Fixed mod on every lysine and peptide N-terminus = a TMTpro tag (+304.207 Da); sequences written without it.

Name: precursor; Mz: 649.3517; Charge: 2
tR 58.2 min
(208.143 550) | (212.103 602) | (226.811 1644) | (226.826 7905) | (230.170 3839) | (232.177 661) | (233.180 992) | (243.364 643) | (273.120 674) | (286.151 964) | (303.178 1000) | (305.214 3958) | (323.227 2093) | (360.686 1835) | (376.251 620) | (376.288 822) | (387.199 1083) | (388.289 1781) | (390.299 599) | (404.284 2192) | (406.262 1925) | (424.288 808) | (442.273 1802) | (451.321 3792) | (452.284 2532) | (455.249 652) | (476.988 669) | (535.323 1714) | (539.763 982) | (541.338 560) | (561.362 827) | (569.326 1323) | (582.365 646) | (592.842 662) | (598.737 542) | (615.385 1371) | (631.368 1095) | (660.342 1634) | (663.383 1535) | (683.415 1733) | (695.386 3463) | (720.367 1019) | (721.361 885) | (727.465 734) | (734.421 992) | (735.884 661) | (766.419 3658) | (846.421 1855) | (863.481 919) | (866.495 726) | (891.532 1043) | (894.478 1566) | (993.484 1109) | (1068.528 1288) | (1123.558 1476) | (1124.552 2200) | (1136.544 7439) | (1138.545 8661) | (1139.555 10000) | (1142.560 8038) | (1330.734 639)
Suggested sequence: FWGAQTQR
Estimated probability: 0.99
Other contenders: -
Modified residues: only the fixed ones
Calculated mass: 1296.6900 Da
Mass error: -0.9 ppm
Share of listed intensity explained: 19%
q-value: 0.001
Source protein: Fumarate hydratase class II (fumC, Q6MNE0)
Protein positions: 24-31
Ions assigned: 286.15 = y2-NH3 | 303.18 = y2 | 305.21 = tag ion | 387.20 = y3-NH3 | 424.29 = a1 | 452.28 = b1 | 660.34 = y6 | 695.39 = b3 | 766.42 = b4 | 846.42 = y7 | 894.48 = b5

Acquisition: Sample source (organism): Bdellovibrio bacteriovorus HD100. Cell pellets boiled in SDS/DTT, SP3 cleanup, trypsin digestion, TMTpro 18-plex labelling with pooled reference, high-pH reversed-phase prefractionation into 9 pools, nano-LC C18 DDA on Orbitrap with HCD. Experimental condition: strain: HD100 and K-12 MG1655; material: cell pellet; genotype: wild type; medium: Ca/HEPES buffer. The peptides come from proteins digested with trypsin. Tandem mass spectra were obtained on Orbitrap Fusion Lumos.